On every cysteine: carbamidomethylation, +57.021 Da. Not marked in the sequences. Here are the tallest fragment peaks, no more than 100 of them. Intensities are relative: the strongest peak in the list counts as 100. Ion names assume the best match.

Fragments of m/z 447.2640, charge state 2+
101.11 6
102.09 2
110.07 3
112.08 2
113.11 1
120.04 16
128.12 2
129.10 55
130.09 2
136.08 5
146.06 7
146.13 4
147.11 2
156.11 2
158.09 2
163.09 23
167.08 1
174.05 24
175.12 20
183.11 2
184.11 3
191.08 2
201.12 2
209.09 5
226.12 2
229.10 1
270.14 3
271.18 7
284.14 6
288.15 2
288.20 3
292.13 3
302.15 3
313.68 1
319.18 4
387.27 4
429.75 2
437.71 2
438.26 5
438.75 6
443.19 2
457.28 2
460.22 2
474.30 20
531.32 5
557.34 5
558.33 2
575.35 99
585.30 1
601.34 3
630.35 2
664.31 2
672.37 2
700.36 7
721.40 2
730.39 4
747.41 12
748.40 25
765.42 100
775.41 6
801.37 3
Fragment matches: a1 = 101.11 | y1-NH3 = 158.09 | y1 = 175.12 | int. TSV-H2O = 270.14 | y2-NH3 = 271.18 | int. TSV = 288.15 | y2 = 288.20 | int. W(+3.99)T = 292.13 | b2-NH3 = 302.15 | b2 = 319.18 | y3 = 387.27 | parent-H2O^2+ = 438.26 | parent-NH3^2+ = 438.75 | y4-NH3 = 457.28 | y4 = 474.30 | y5-H2O = 557.34 | y5-NH3 = 558.33 | y5 = 575.35 | y6-H2O = 747.41 | y6-NH3 = 748.40 | y6 = 765.42
Best hit: KW(+3.99)TSVIR
Confidence: strong, 90%
Other contenders: nothing close
Calculated mass: 892.5131 Da | Bond coverage: 6 of 6 | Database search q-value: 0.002 | Source protein: Platelet-activating factor acetylhydrolase IB subunit beta (PAFAH1B1, P43034) | Position in protein: 54-60 | Species: Homo sapiens | Observed mass: 892.513 Da

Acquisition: The sample comes from Homo sapiens. Sample conditions: material: right atrium biopsy; clinical group: mitral valve regurgitation; fraction: 11. The peptides come from proteins digested with trypsin. The fragmentation method was HCD, and the measurements were made on Q Exactive.